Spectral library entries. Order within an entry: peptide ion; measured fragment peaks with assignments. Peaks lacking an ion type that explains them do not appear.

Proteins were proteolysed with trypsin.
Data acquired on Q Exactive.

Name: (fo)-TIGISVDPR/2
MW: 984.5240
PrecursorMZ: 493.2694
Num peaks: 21
130.050 1 b1+
143.118 5 int. IG-CO
158.093 1 y1-NH3+
171.113 2 int. IG
173.129 1 int. IS-CO
175.119 12 y1+
183.113 1 int. IS-H2O
187.108 1 int. SV
201.124 3 int. IS
215.139 16 a2+
225.123 4 b2-H2O+
240.134 1 int. GIS-H2O
243.134 24 b2+
254.162 3 y2-H2O+
255.144 6 y2-NH3+
258.145 1 int. GIS
272.172 100 y2+
282.145 1 b3-H2O+
300.155 24 b3+
573.300 7 y5+
743.405 3 y7+
Match confidence: probable, 90%

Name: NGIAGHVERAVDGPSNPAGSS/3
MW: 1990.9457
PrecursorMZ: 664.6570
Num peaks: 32
141.102 35 int. PA-CO
144.077 15 a2+
145.061 35 int. GS
157.134 15 int. IA-CO
169.097 49 int. PA
172.072 69 b2+
175.072 30 y2-H2O+
185.129 15 int. IA
193.082 44 y2+
201.123 28 int. VE-CO
226.119 61 int. PAG
229.117 23 int. VE
232.093 40 y3-H2O+
257.160 15 a3+
268.128 16 b3-NH3+
285.155 85 b3+
299.135 18 int. PSN
313.151 15 int. PAGS
356.154 22 int. GPSN
400.182 16 y5-H2O+
418.193 33 y5+
550.275 18 b6+
610.310 32 b12++
630.310 14 b13-NH3++
638.822 39 b13++
649.341 14 b7+
730.868 41 b15++
778.881 50 b16-H2O++
779.382 63 b16-H2O++ iso1
787.886 100 b16++
1104.589 21 b11+
1219.615 41 b12+
Match confidence: confident, 99%

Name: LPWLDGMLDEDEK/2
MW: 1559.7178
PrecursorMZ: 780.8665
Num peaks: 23
129.102 47 y1-H2O+
130.086 14 y1-NH3+
147.113 21 y1+
159.092 100 imm. W
183.149 64 a2+
211.144 55 b2+
258.145 52 y2-H2O+
276.156 47 y2+
286.142 15 int. LDG
304.097 19 int. DGM
391.181 31 y3+
397.223 55 b3+
417.180 18 int. LDGM
473.190 12 int. LDED
502.209 14 y4-H2O+
512.248 28 int. PWLD
520.224 34 y4+
635.249 36 y5+
748.338 23 y6+
936.393 53 y8+
1051.424 58 y9+
1164.508 48 y10+
1350.577 21 y11+
Match confidence: confident, 99%